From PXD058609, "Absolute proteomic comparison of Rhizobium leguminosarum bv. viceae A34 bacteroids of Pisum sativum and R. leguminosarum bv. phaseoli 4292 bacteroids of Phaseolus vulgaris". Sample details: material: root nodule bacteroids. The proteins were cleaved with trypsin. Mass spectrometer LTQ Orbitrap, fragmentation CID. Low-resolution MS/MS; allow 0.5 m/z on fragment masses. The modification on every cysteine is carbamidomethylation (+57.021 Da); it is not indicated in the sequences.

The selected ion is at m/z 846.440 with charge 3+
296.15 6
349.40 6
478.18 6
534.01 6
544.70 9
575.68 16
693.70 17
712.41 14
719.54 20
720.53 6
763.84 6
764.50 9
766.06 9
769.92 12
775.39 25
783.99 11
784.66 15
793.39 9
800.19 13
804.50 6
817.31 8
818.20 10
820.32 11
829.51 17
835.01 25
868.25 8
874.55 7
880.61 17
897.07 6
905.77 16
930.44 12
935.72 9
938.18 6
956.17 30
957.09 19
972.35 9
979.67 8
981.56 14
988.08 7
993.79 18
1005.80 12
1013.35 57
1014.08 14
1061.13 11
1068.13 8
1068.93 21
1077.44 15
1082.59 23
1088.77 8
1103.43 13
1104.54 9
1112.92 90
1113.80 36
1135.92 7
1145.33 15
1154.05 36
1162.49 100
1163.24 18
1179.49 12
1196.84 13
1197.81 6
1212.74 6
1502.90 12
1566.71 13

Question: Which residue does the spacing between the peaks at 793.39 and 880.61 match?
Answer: The spacing of 87.22 matches serine (S), whose residue mass is 87.03.

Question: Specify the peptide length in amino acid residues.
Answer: Residues: 24.

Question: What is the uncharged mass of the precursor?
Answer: 2536.298 Da; that is (m/z − 1.00728) times 3.

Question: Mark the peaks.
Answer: {"793.39": "y7", "880.61": "y8 +S", "981.56": "y9 +T", "1082.59": "y10 +T", "1566.71": "y15", "783.99": "y15++", "905.77": "y17++ +QD", "956.17": "y18++ +T", "1013.35": "y19++ +N", "1077.44": "y20++ +Q", "1112.92": "y21++ +A", "1162.49": "y22++ +V", "1212.74": "y23++ +T", "829.51": "b16++", "988.08": "b19++ +SET", "1068.13": "y20-H2O++", "296.15": "b3-H2O", "719.54": "b14-H2O++"}

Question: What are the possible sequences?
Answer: ITVAQNTQDGSVKLTTSETSESLK, 99%